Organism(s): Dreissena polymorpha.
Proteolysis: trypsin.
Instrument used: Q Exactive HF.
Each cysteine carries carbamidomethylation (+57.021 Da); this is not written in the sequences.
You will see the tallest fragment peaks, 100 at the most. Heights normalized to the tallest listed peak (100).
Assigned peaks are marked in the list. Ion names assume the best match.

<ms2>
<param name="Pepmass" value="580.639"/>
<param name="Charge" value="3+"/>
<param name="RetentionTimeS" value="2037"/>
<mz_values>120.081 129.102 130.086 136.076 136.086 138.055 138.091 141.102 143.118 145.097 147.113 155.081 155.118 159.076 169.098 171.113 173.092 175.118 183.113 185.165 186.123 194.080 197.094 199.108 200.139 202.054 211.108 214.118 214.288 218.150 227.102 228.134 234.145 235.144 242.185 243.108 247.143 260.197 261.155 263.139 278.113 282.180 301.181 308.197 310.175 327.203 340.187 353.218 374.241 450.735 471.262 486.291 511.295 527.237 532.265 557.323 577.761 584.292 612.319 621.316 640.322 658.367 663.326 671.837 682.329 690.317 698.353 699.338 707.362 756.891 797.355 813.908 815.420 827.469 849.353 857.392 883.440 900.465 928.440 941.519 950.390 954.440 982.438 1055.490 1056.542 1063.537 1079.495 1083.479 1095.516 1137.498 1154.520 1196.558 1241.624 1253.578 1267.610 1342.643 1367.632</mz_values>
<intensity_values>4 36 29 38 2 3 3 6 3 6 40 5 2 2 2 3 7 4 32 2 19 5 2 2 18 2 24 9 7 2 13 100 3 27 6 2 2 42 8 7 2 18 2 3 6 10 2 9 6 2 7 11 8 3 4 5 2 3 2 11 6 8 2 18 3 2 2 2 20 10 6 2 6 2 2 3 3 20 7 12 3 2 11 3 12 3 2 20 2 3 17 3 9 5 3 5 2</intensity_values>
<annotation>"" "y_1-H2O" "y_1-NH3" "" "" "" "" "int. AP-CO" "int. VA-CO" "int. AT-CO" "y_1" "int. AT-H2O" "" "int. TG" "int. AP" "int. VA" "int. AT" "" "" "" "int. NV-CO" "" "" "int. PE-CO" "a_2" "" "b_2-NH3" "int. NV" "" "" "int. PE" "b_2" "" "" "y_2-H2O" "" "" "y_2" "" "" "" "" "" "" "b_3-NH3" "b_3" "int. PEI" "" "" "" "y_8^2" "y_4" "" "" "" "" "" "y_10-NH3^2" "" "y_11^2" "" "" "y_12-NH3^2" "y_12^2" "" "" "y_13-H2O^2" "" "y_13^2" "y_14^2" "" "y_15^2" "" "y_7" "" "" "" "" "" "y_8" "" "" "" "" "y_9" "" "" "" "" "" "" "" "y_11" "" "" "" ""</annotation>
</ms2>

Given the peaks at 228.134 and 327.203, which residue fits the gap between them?
For a gap of 99.069, the match is valine (V), with residue mass 99.068.

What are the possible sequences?
LNVATGQDNNRAPEIK
ID confidence: near certain

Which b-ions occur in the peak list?
b2 and b3.

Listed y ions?
y1, y2, y4, y7, y8, y9, y11, y12, y13, y14 and y15.

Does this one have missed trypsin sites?
1: after R11.

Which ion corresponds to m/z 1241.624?
At m/z 1241.624 the ion is y_11, which denotes the last 11 residues (GQDNNRAPEIK), charge 1+.